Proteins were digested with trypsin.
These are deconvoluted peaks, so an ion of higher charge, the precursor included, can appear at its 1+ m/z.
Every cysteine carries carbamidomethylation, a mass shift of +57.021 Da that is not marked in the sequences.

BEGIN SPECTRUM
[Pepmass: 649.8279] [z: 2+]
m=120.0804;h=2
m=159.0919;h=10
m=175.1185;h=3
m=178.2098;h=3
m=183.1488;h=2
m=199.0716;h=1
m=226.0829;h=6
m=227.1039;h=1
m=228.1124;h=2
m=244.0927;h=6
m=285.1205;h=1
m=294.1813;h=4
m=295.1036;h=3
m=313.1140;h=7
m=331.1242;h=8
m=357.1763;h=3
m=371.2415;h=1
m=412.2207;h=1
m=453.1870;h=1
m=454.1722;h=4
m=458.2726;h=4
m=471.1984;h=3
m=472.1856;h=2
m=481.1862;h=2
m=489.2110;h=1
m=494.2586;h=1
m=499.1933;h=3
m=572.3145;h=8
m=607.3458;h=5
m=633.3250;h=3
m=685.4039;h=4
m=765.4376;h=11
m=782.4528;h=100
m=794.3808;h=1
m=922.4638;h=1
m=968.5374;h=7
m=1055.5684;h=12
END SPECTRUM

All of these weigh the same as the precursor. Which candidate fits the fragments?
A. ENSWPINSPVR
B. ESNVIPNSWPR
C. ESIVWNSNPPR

A fits best. Totals of matched b and y ions: 10 for A, 3 for B and 1 for C.

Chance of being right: 99%
Interpreted peaks: 159.0919 -> Imm-W, 175.1185 -> y1, 226.0829 -> b2-H2O, 244.0927 -> b2, 313.1140 -> b3-H2O, 331.1242 -> b3, 371.2415 -> y3, 412.2207 -> int. PINS, 458.2726 -> y4, 499.1933 -> b4-H2O, 572.3145 -> y5, 685.4039 -> y6, 765.4376 -> y7-NH3, 782.4528 -> y7, 968.5374 -> y8, 1055.5684 -> y9